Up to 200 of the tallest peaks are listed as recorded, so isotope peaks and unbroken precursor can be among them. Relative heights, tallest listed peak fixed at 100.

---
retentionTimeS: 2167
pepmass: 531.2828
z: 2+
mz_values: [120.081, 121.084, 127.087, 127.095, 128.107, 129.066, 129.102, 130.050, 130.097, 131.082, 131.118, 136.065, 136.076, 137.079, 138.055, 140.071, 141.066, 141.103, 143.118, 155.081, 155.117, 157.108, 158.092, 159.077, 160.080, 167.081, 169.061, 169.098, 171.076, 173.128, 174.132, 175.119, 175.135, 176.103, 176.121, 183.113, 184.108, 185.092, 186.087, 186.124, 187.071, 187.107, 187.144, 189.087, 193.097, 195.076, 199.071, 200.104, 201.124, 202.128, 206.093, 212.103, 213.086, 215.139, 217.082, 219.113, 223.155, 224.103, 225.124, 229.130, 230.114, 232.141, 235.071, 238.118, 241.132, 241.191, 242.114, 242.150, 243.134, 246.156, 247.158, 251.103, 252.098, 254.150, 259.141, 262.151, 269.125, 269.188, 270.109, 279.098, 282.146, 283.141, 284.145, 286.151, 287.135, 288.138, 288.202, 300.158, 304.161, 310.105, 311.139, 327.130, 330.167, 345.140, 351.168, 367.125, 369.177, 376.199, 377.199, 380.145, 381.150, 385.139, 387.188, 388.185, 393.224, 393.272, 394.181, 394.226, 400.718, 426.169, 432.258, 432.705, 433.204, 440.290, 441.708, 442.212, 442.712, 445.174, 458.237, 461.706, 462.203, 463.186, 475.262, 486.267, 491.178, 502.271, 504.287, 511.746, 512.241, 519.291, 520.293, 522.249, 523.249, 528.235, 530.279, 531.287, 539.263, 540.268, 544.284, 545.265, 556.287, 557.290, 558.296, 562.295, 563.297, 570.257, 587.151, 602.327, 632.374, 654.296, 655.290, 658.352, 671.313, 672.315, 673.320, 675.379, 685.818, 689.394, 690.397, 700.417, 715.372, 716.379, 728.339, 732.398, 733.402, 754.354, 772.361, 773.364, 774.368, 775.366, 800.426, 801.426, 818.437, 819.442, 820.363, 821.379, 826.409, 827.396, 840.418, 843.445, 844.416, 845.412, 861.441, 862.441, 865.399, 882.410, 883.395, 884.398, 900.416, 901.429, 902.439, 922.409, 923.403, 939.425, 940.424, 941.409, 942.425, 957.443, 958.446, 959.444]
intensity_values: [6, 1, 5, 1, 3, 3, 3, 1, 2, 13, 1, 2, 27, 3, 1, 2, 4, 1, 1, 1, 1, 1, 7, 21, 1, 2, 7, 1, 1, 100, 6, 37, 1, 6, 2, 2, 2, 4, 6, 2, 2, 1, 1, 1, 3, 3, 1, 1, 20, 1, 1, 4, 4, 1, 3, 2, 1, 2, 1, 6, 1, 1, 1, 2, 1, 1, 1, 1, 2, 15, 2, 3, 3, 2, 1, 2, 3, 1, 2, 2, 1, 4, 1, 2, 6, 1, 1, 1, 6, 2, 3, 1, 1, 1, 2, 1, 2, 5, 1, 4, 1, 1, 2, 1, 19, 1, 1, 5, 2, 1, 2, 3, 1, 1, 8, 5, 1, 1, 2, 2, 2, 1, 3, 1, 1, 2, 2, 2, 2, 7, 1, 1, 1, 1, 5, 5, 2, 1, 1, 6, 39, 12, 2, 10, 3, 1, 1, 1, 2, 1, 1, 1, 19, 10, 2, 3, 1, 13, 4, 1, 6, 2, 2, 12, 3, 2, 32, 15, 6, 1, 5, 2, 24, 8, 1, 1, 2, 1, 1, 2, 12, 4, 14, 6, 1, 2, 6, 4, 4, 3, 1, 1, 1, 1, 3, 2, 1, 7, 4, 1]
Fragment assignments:
175.119	y1
304.161	y2
475.262	y3
562.295	y4
675.379	y5
732.398	y6
861.441	y7
201.124	b2
330.167	b3
387.188	b4
157.108	y1-H2O
158.092	y1-NH3
286.151	y2-H2O
287.135	y2-NH3
458.237	y3-NH3
544.284	y4-H2O
545.265	y4-NH3
658.352	y5-NH3
715.372	y6-NH3
844.416	y7-NH3
183.113	b2-H2O
369.177	b4-H2O
173.128	a2
531.287	p^2
282.146	IEG-H2O internal
300.158	IEG internal
388.185	SK[+43.0058]E internal
174.132	a2 M+1
175.135	a2 M+2
176.121	y1 M+1
202.128	b2 M+1
288.138	y2-NH3 M+1
563.297	y4 M+1
716.379	y6-NH3 M+1
733.402	y6 M+1
845.412	y7-NH3 M+1
862.441	y7 M+1
Putative IDs:
#1 SIEGLSK[+43.0058]ER	0.90
Modifications: carbamylation on K7
Calculated monoisotopic mass: 1060.5513 Da
Precursor error: -0.2 ppm
Intensity explained: 33%
Cleavages seen: 7 of 8
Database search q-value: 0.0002
Observed mass: 1060.551 Da

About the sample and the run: Proteins were proteolysed with trypsin.